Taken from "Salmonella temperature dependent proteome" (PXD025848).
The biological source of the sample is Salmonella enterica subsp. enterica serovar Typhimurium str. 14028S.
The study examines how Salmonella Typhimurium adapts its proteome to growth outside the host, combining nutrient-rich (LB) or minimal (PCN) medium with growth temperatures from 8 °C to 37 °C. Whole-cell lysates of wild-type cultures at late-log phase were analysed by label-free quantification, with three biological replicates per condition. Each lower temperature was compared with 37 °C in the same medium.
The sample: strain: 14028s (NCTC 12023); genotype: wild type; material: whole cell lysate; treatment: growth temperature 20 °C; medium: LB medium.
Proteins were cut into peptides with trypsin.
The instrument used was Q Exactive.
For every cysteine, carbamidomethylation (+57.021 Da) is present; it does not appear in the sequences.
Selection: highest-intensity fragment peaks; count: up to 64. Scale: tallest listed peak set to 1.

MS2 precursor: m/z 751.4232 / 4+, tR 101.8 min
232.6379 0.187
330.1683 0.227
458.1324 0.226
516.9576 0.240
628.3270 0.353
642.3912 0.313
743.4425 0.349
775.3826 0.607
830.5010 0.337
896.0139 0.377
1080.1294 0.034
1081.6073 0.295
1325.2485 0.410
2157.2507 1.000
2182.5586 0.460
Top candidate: VSSSEGVTVGPVLMGVSKPVHVLTPIASVR
Est. probability: 60%
Alternatives: anything else, probability 40%
Matched peaks:
232.6379 0.187 n/a
330.1683 0.227 n/a
458.1324 0.226 n/a
516.9576 0.240 n/a
628.3270 0.353 n/a
642.3912 0.313 y6
743.4425 0.349 y7
775.3826 0.607 n/a
830.5010 0.337 y16^2+
896.0139 0.377 y17^2+
1080.1294 0.034 n/a
1081.6073 0.295 n/a
1325.2485 0.410 n/a
2157.2507 1.000 y21
2182.5586 0.460 n/a